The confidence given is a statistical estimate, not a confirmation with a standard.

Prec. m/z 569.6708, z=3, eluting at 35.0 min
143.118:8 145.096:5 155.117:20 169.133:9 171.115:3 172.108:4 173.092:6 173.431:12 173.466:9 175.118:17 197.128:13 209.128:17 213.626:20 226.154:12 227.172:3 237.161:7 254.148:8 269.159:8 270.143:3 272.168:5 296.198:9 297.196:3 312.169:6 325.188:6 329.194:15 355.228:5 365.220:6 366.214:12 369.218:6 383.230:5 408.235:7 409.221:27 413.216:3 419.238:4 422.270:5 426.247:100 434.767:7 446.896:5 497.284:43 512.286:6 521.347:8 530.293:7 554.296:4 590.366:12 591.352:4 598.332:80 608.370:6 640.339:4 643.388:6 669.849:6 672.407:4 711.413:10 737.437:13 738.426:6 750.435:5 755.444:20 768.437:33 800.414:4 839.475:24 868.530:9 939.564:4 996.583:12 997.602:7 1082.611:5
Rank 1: [Delta:H(2)C(2)]-AKPVVSFIAGITAPPGR (prob. 85%)
Modified residues: an acetaldehyde adduct on the N-terminus
Error: +1.5 ppm
From protein: Succinate--CoA ligase [ADP/GDP-forming] subunit alpha, mitochondrial (Suclg1, Q9WUM5)
Residues: 279-295
Neutral mass: 1705.991 Da
Stretches of unproven order: A1-K2, P3-V4
Fragment assignments: 145.10: int TA-28, 169.13: int PV-28, 173.09: int TA, 175.12: y1, 197.13: int PV, 209.13: b2-17, 213.63: y4^2, 226.15: b2, 270.14: int TAP, 296.20: int PVV, 312.17: y3-17, 329.19: y3, 369.22: b7-18^2, 383.23: int PVVS, 408.24: y4-18, 409.22: y4-17, 422.27: b4, 426.25: y4, 434.77: b8^2, 497.28: y5, 521.35: b5, 530.29: int PVVSF, 590.37: b6-18, 591.35: b6-17, 598.33: y6, 608.37: b6, 711.41: y7, 737.44: b7-18, 738.43: b15^2, 750.44: y8-18, 755.44: b7, 768.44: y8, 839.48: y9, 868.53: b8, 939.56: b9, 996.58: b10, 1082.61: y11-17

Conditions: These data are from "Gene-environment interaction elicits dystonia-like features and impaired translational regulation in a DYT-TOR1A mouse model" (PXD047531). The sample analysed here came from Mus musculus. Sample details: material: cerebral cortex; treatment: naive (no nerve injury); fraction: 5. The enzyme used for digestion was trypsin. Which instrument and fragmentation? Orbitrap Fusion and HCD.